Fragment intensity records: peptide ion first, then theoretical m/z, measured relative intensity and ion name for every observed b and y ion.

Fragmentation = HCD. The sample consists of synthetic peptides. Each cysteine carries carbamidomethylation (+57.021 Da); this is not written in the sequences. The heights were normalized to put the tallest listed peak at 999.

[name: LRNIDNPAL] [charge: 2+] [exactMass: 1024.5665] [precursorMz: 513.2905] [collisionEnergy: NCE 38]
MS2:
132.102: 37 <y1>
203.139: 16 <y2>
270.192: 20 <b2>
300.192: 48 <y3>
306.677: 26 <b5^2+>
363.698: 38 <b6^2+>
384.235: 29 <b3>
412.225: 23 <b7^2+>
497.319: 31 <b4>
612.346: 330 <b5>
726.389: 999 <b6>
823.442: 6 <b7>
894.479: 23 <b8>
END

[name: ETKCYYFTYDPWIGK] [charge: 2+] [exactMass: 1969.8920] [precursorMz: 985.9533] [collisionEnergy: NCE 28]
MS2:
147.113: 42 <y1>
204.134: 321 <y2>
231.098: 20 <b2>
317.218: 226 <y3>
359.193: 30 <b3>
503.298: 38 <y4>
519.223: 144 <b4>
600.350: 999 <y5>
682.286: 93 <b5>
686.282: 18 <b10^2+>
715.377: 128 <y6>
827.848: 14 <b12^2+>
845.350: 90 <b6>
870.908: 130 <y13^2+>
878.441: 89 <y7>
921.432: 55 <y14^2+>
979.488: 204 <y8>
992.418: 45 <b7>
1093.466: 23 <b8>
1126.557: 229 <y9>
1256.529: 34 <b9>
1289.620: 211 <y10>
1371.556: 243 <b10>
1452.683: 131 <y11>
1612.714: 126 <y12>
1654.688: 20 <b12>
1767.772: 20 <b13>
END

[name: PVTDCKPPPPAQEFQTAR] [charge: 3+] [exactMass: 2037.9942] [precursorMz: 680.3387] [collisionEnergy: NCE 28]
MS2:
175.119: 59 <y1>
197.128: 447 <b2>
298.176: 121 <b3>
399.694: 90 <b7^2+>
413.203: 83 <b4>
440.220: 28 <y7^2+>
448.221: 247 <b8^2+>
475.262: 51 <y4>
496.747: 230 <b9^2+>
545.273: 69 <b10^2+>
572.791: 194 <y10^2+>
580.792: 106 <b11^2+>
621.317: 127 <y11^2+>
622.331: 142 <y5>
644.821: 48 <b12^2+>
669.844: 670 <y12^2+>
701.329: 102 <b6>
709.343: 74 <b13^2+>
733.891: 78 <y13^2+>
751.373: 110 <y6>
798.381: 81 <b7>
813.906: 127 <y14^2+>
871.420: 128 <y15^2+>
879.432: 171 <y7>
895.434: 40 <b8>
921.944: 999 <y16^2+>
950.469: 102 <y8>
971.478: 152 <y17^2+>
1047.522: 322 <y9>
1144.575: 155 <y10>
1241.627: 135 <y11>
1338.680: 318 <y12>
END

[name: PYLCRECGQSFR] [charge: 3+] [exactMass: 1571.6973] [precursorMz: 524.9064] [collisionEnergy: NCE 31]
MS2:
175.119: 34 <y1>
261.123: 111 <b2>
322.187: 7 <y2>
345.673: 2 <b5^2+>
374.207: 13 <b3>
409.219: 21 <y3>
410.195: 4 <b6^2+>
490.210: 6 <b7^2+>
520.241: 31 <y8^2+>
534.238: 4 <b4>
537.278: 12 <y4>
582.750: 8 <b9^2+>
594.299: 27 <y5>
600.256: 225 <y9^2+>
626.266: 4 <b10^2+>
656.798: 936 <y10^2+>
738.330: 999 <y11^2+>
754.330: 21 <y6>
819.382: 3 <b6>
883.373: 17 <y7>
1039.474: 2 <y8>
END

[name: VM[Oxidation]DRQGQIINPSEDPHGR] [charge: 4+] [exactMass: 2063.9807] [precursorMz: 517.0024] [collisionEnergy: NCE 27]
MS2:
175.119: 30 <y1>
185.103: 27 <y3^2+>
232.140: 53 <y2>
233.630: 440 <y4^2+>
247.111: 44 <b2>
291.143: 24 <y5^2+>
298.807: 40 <y8^3+>
336.821: 22 <y9^3+>
352.163: 24 <b6^2+>
355.664: 11 <y6^2+>
369.199: 56 <y3>
374.516: 19 <y10^3+>
399.180: 47 <y7^2+>
416.193: 405 <b7^2+>
447.707: 999 <y8^2+>
466.252: 350 <y4>
472.735: 381 <b8^2+>
504.728: 508 <y9^2+>
516.590: 688 <y14^3+>
529.277: 86 <b9^2+>
561.270: 126 <y10^2+>
568.624: 11 <y15^3+>
581.279: 163 <y5>
586.298: 144 <b10^2+>
606.966: 69 <y16^3+>
617.812: 61 <y11^2+>
646.298: 13 <b5>
655.978: 48 <y17^3+>
678.340: 15 <b12^2+>
681.842: 15 <y12^2+>
703.319: 34 <b6>
710.322: 144 <y6>
797.354: 104 <y7>
800.375: 19 <b14^2+>
831.378: 292 <b7>
894.406: 225 <y8>
944.462: 233 <b8>
1008.449: 50 <y9>
1057.546: 64 <b9>
1171.589: 55 <b10>
END

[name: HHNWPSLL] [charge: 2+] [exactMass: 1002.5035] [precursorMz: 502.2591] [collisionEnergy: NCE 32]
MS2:
132.102: 369 <y1>
245.186: 294 <y2>
275.125: 579 <b2>
288.127: 177 <b4^2+>
336.654: 120 <b5^2+>
380.170: 188 <b6^2+>
389.168: 260 <b3>
429.271: 165 <y4>
436.712: 36 <b7^2+>
575.247: 999 <b4>
615.350: 28 <y5>
672.300: 23 <b5>
759.332: 286 <b6>
872.416: 114 <b7>
END

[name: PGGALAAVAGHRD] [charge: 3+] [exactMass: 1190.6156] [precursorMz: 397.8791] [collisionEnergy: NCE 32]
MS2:
134.045: 11 <y1>
155.081: 34 <b2>
212.103: 107 <b3>
214.106: 74 <y3^2+>
242.617: 103 <y4^2+>
278.135: 148 <y5^2+>
283.140: 370 <b4>
290.146: 59 <y2>
327.670: 39 <y6^2+>
363.188: 15 <y7^2+>
396.224: 294 <b5>
398.707: 13 <y8^2+>
427.205: 87 <y3>
455.249: 5 <y9^2+>
467.261: 446 <b6>
484.226: 546 <y4>
490.767: 3 <y10^2+>
538.298: 288 <b7>
547.789: 7 <y12^2+>
555.263: 999 <y5>
637.367: 17 <b8>
654.332: 216 <y6>
725.369: 142 <y7>
796.406: 85 <y8>
909.490: 8 <y9>
END

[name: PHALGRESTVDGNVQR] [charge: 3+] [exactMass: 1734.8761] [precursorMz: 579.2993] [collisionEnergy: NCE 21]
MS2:
175.119: 36 <y1>
235.119: 469 <b2>
306.156: 42 <b3>
475.246: 33 <b9^2+>
524.780: 145 <b10^2+>
582.294: 181 <b11^2+>
659.329: 107 <y12^2+>
688.337: 102 <y6>
715.871: 197 <y13^2+>
751.390: 999 <y14^2+>
819.919: 106 <y15^2+>
END

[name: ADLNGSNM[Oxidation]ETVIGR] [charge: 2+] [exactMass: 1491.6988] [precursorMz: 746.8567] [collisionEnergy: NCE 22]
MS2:
175.119: 69 <y1>
187.071: 38 <b2>
232.140: 999 <y2>
300.155: 128 <b3>
345.224: 541 <y3>
414.198: 184 <b4>
444.293: 209 <y4>
468.234: 11 <y8^2+>
471.220: 68 <b5>
540.261: 41 <y10^2+>
545.341: 160 <y5>
558.252: 49 <b6>
597.283: 397 <y11^2+>
653.825: 334 <y12^2+>
672.295: 31 <b7>
674.383: 121 <y6>
711.338: 47 <y13^2+>
819.330: 31 <b8>
821.419: 120 <y7>
935.461: 219 <y8>
948.373: 37 <b9>
1022.494: 184 <y9>
1049.420: 58 <b10>
1079.515: 474 <y10>
1148.489: 94 <b11>
1193.558: 174 <y11>
1261.573: 154 <b12>
1306.642: 13 <y12>
1318.594: 8 <b13>
END

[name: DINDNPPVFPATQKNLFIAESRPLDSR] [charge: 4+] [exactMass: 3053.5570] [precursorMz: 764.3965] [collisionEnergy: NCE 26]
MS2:
175.119: 6 <y1>
229.118: 112 <b2>
262.151: 290 <y2>
343.161: 65 <b3>
415.728: 23 <y7^2+>
458.188: 74 <b4>
515.767: 5 <y9^2+>
549.306: 6 <y14^3+>
572.231: 63 <b5>
587.315: 4 <y5>
625.674: 6 <y16^3+>
645.844: 18 <y11^2+>
649.353: 8 <y17^3+>
669.284: 10 <b6>
681.704: 102 <y18^3+>
702.386: 7 <y12^2+>
730.727: 92 <y19^3+>
759.407: 30 <y13^2+>
796.101: 237 <y21^3+>
823.455: 26 <y14^2+>
828.452: 999 <y22^3+>
830.448: 4 <y7>
855.775: 4 <b23^3+>
866.466: 59 <y23^3+>
887.484: 6 <y15^2+>
904.808: 34 <y24^3+>
931.812: 6 <b25^3+>
938.008: 4 <y16^2+>
942.823: 33 <y25^3+>
973.526: 6 <y17^2+>
1022.053: 94 <y18^2+>
1095.587: 35 <y19^2+>
1145.121: 8 <y20^2+>
1193.647: 40 <y21^2+>
1242.174: 10 <y22^2+>
END

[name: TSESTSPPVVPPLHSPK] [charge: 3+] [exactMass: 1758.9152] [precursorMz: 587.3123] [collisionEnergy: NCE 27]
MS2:
147.113: 21 <y1>
189.087: 259 <b2>
244.166: 38 <y2>
291.174: 3 <y5^2+>
318.130: 45 <b3>
331.198: 30 <y3>
339.700: 25 <y6^2+>
388.227: 699 <y7^2+>
405.162: 42 <b4>
437.761: 53 <y8^2+>
468.257: 15 <y4>
506.209: 12 <b5>
535.821: 63 <y10^2+>
584.348: 999 <y11^2+>
593.241: 41 <b6>
627.864: 141 <y12^2+>
678.388: 182 <y13^2+>
678.393: 182 <y6>
690.294: 44 <b7>
721.904: 130 <y14^2+>
775.446: 843 <y7>
786.425: 112 <y15^2+>
829.941: 25 <y16^2+>
874.515: 104 <y8>
886.415: 133 <b9>
973.583: 29 <y9>
985.484: 36 <b10>
1070.636: 93 <y10>
1167.688: 48 <y11>
1254.720: 4 <y12>
END